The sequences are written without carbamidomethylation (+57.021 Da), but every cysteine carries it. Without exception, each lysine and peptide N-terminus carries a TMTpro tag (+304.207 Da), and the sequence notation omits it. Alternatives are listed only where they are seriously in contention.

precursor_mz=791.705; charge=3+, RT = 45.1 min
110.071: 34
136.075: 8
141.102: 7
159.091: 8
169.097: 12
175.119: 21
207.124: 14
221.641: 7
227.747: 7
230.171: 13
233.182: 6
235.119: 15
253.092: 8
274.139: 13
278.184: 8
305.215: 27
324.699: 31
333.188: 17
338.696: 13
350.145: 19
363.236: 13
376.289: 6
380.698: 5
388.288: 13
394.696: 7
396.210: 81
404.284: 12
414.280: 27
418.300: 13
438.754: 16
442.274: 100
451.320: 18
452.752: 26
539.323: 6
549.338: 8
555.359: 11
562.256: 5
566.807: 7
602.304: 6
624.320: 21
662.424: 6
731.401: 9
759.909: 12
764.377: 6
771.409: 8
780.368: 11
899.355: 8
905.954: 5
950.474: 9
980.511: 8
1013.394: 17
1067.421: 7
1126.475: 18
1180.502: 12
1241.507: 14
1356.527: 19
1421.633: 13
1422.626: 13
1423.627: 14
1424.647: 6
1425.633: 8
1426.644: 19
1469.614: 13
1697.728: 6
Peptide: HPHDIIDDINSGAVECPAS + a sodium ion in place of a proton (+21.982 Da) (site open) (confidence 90%)
Protein: Large ribosomal subunit protein uL11 (RPL12, P30050)
Position in protein: 147-165
Organism: Homo sapiens
Neutral mass: 2372.093 Da
Annotated peaks:
y3 +PAS 274.139
y9 899.355
y10 +N 1013.394
y11 +I 1126.475
y12 +D 1241.507
y13 +D 1356.527
y14 +I 1469.614
y16 +DI 1697.728
b1 +H 442.274
b1^2 221.641
b2 +P 539.323
b3^2 +H 338.696
b4^2 +D 396.210
b5^2 +I 452.752
b7^2 +ID 566.807
b8^2 +D 624.320
a1 414.280
PA-CO internal 141.102
PA internal 169.097
PH-CO internal 207.124
PH internal 235.119
HD internal 253.092
PHD internal 350.145
immonium H 110.071
intact tag 305.215

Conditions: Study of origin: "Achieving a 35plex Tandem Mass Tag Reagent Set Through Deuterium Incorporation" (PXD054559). Biological source: Homo sapiens. The sample: material: cells. Peptides were generated by digestion with trypsin. Precursor fragmentation: HCD.